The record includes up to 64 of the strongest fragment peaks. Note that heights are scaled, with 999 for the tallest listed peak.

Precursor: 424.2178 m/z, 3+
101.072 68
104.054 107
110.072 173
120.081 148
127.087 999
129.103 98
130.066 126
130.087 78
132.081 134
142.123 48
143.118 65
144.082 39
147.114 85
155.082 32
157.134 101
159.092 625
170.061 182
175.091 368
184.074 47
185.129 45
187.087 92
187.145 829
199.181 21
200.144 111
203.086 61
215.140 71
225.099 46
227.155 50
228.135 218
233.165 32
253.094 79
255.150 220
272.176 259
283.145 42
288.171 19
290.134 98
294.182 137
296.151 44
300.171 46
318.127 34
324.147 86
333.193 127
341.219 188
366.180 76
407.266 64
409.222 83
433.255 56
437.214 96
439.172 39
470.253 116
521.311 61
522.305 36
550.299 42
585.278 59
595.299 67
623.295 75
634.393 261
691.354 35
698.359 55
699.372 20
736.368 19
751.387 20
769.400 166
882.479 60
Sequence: AMWLALDHWK [0.99]
PTMs: none | Theoretical neutral mass: 1269.6328 Da | Cleavages seen: 8 of 9 | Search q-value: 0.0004 | Measured neutral mass: 1269.632 Da | Order not shown by the fragments: A1-M2
Marked peaks:
147.114 → y1
333.193 → y2
470.253 → y3
585.278 → y4
698.359 → y5
769.400 → y6
882.479 → y7
203.086 → b2
129.103 → y1-H2O
130.087 → y1-NH3
751.387 → y6-H2O
175.091 → a2
366.180 → int. LDH
437.214 → int. ALDH
439.172 → int. DHW
104.054 → imm M
110.072 → imm H
159.092 → imm W

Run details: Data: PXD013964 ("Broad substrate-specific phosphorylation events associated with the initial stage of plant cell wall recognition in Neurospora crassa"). In terms of species, the sample is from Neurospora crassa. Sample details: strain: FGSC 2489; genotype: wild type; medium: Vogel's salts, pre-grown on 2% sucrose; treatment: cellobiose; dose: 0.5%; time: 2 minute. The proteins were cleaved with trypsin. Acquisition instrument: Q Exactive.